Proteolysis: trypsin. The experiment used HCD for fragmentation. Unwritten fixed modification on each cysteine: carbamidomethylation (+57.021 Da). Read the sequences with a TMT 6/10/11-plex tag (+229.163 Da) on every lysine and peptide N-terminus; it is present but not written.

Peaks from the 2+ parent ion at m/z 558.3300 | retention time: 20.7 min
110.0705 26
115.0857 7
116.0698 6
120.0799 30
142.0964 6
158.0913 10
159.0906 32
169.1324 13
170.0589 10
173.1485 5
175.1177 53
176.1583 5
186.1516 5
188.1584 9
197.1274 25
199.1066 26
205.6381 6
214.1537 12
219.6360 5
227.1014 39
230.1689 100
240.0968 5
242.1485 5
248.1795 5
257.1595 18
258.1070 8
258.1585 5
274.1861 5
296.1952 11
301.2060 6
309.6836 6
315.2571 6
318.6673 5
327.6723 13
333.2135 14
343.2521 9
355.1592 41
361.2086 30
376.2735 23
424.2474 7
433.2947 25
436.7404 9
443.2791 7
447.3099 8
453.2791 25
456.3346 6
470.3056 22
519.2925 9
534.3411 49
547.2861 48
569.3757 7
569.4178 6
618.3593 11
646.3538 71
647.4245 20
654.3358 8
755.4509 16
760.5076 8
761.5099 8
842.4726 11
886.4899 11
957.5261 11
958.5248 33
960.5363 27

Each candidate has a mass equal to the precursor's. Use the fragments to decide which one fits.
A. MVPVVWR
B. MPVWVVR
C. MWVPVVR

C, sequence MWVPVVR. Matched ions (b and y): 3 for A, 5 for B and 9 for C.

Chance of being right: 95%
Assigned peaks: 158.0913 y1-NH3, 159.0906 imm W, 175.1177 y1, 230.1689 tag ion, 257.1595 y2-NH3, 274.1861 y2, 296.1952 int. VPV, 333.2135 a1, 361.2086 b1, 453.2791 y4-NH3, 470.3056 y4, 519.2925 a2, 547.2861 b2, 569.3757 y5, 618.3593 a3, 646.3538 b3, 755.4509 y6, 842.4726 b5